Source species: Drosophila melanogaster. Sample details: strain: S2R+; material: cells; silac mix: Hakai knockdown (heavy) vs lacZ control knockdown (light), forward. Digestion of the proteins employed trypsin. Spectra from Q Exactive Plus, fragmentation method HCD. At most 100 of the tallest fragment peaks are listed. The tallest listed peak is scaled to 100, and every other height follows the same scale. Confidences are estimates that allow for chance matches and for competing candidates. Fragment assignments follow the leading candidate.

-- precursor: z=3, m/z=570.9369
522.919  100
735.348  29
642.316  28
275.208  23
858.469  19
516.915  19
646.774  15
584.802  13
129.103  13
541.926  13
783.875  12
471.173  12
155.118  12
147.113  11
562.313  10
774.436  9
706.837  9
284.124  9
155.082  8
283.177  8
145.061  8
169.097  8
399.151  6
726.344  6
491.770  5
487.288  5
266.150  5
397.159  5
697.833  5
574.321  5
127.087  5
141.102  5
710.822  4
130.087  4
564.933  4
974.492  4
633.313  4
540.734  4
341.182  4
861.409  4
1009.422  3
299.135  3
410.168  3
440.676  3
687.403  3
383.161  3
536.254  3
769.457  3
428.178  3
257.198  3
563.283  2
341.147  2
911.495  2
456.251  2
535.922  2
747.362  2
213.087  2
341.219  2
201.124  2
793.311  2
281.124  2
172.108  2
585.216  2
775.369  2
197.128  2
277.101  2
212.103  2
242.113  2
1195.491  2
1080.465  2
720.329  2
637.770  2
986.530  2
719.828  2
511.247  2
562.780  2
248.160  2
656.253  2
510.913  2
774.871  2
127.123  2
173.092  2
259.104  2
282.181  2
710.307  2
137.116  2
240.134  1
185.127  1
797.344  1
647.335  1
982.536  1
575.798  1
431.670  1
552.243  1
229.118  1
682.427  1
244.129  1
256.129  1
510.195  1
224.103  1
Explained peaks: 129.103: y1-18 | 130.087: y1-17 | 145.061: b2 | 147.113: y1 | 212.103: GPG internal | 224.103: b3-18 | 242.113: b3 | 257.198: y2-18 | 275.208: y2 | 281.124: b4-18 | 284.124: PGE internal | 299.135: b4 | 341.147: GPGE internal | 341.182: PDK internal | 399.151: PGEN(deam) internal | 410.168: b5-18 | 428.178: b5 | 456.251: y8^2 | 487.288: y4 | 491.770: y9^2 | 522.919: y15^3 | 541.926: y16^3 | 564.933: p-18^3 | 574.321: y5 | 575.798: y11-18^2 | 584.802: y11^2 | 585.216: PGEN(deam)GE internal | 633.313: y12-18^2 | 642.316: y12^2 | 687.403: y6 | 697.833: y13-18^2 | 706.837: y13^2 | 726.344: y14-18^2 | 735.348: y14^2 | 774.436: y7 | 774.871: y15-18^2 | 775.369: y15-18^2 13C | 783.875: y15^2 | 911.495: y8 | 982.536: y9
Leading candidate: SGPGEN(deam)GEAHSLSPDKK
Certainty: very high, 99%
Modifications: deamidation on N6
Precursor error: +1.9 ppm
Explained intensity: 62%
Backbone bonds with an ion: 14 of 16
Protein match: N-acetylgalactosaminyltransferase 7 (Pgant7, Q8MV48)
Species: Drosophila melanogaster
Measured neutral mass: 1709.789 Da